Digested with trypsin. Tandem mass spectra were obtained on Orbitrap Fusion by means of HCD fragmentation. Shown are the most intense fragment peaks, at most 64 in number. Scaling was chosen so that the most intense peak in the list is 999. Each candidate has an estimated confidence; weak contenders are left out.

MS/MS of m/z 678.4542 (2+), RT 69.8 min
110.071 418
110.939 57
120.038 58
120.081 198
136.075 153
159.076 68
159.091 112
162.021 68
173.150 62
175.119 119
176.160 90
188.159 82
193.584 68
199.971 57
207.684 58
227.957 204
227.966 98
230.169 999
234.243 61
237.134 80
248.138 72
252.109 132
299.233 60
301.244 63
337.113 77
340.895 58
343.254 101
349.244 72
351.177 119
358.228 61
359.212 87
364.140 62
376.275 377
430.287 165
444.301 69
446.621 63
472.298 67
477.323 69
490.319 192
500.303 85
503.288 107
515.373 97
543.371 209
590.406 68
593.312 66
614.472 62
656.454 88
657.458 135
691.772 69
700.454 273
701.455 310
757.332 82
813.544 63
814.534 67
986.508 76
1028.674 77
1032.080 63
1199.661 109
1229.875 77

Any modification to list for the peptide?
Yep: a TMT 6/10/11-plex tag on the N-terminus and a TMT 6/10/11-plex tag on K8.

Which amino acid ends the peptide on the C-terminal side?
The residue is lysine (K).

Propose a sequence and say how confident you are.
(+229.16)-VTLIPINK(+229.16)
Certainty: 95%
Lower-ranked matches: none close

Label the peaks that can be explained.
376.275 [y(1) +K(+229.16)], 490.319 [y(2) +N], 700.454 [y(4) +PI], 813.544 [y(5) +I], 430.287 [b(2) +(+229.16)-VT], 543.371 [b(3) +L], 656.454 [b(4) +I], 301.244 [a(1)], 515.373 [a(3)], 230.169 [cleaved tag]

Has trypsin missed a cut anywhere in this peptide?
None.

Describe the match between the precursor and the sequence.
By calculation the m/z is 678.4550, which means an error of -1.1 ppm.

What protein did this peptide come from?
LD32453p (Q4QQB8), residues 582 to 589 (not unique: other genes encoding it, 1).

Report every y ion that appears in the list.
y1, y2, y4 and y5.